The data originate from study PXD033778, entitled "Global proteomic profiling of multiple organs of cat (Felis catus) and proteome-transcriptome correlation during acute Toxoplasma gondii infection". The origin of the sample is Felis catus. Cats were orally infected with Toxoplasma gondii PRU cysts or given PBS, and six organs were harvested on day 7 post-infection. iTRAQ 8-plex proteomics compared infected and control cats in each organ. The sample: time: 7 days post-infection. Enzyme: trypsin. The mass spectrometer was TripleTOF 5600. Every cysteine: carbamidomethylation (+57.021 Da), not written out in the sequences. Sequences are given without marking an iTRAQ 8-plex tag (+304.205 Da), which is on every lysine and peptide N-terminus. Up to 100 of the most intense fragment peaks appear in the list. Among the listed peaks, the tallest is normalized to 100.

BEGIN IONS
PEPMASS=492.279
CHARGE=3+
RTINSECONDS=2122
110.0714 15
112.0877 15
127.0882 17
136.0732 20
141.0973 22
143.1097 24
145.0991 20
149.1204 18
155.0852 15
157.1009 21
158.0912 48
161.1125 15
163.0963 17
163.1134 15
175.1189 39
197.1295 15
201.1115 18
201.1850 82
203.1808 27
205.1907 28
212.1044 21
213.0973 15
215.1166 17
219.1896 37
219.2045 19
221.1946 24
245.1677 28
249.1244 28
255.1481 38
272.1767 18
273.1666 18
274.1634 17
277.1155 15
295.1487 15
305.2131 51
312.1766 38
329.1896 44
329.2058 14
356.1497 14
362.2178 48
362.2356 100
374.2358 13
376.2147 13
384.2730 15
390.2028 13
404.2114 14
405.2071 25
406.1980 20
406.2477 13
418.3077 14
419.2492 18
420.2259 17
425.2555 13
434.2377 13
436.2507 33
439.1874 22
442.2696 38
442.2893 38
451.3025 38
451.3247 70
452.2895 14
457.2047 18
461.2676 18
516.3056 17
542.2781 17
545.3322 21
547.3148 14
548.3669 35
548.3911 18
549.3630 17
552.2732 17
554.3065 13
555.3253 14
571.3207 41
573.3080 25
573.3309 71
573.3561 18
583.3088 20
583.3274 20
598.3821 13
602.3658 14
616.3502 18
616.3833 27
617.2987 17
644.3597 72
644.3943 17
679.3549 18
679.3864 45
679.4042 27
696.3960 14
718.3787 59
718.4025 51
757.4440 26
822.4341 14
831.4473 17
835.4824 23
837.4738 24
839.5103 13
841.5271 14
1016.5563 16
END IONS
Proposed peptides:
1. GPGGAIFELGPR	99%
PTMs: only the fixed ones | Molecular formula: C60[13C]7H107N18[15N]O18 | Theoretical neutral mass: 1473.8247 Da | Intensity explained: 31%
What each peak is:
  362.2356 b1
  644.3597 b5
  573.3309 b4
  718.3787 y6
  305.2131 cleaved tag
  158.0912 y1-NH3
  329.1896 y3
  571.3207 y5
  175.1189 y1
  255.1481 y2-NH3
  442.2696 y4
  757.4440 b6
  545.3322 a4
  212.1044 int. PGG
  272.1767 y2
  516.3056 b3
  1016.5563 y10
  112.0877 imm(R-NH3)
  555.3253 b4-H2O
  390.2028 int. IFE
  425.2555 y4-NH3